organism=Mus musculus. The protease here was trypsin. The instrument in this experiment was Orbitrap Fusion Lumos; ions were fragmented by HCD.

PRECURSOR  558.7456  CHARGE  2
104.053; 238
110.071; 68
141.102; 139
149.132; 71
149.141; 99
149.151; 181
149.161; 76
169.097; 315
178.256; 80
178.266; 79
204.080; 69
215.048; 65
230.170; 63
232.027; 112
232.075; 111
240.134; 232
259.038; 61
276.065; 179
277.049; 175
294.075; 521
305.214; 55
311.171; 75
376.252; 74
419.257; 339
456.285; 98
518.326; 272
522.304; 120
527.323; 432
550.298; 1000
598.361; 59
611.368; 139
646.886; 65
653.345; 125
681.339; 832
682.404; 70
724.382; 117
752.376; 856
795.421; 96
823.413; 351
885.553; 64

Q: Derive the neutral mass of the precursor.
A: Neutral mass: 1115.477 Da; formula: (m/z − 1.00728) × 2.

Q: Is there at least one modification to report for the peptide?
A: Yes. To be listed: a TMTpro tag on the N-terminus and carbamidomethylation on C6.

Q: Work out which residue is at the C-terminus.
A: Aspartate, D.

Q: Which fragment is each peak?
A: 294.075 y2+ | 419.257 b1+ | 550.298 b2+ | 681.339 b3+ | 752.376 b4+ | 823.413 b5+ | 276.065 y2-H2O+ | 522.304 a2+ | 653.345 a3+ | 724.382 a4+ | 795.421 a5+ | 204.080 int AC[Carbamidomethyl]-CO | 232.075 int AC[Carbamidomethyl] | 104.053 immonium M | 305.214 intact tag

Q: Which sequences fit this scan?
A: [TMTpro]-NMMAAC[Carbamidomethyl]D
Estimated confidence: 95%

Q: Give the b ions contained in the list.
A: b1, b2, b3, b4 and b5.

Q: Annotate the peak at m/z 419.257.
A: You are looking at b1+ at m/z 419.257, which corresponds to the first residue (N), charge 1+.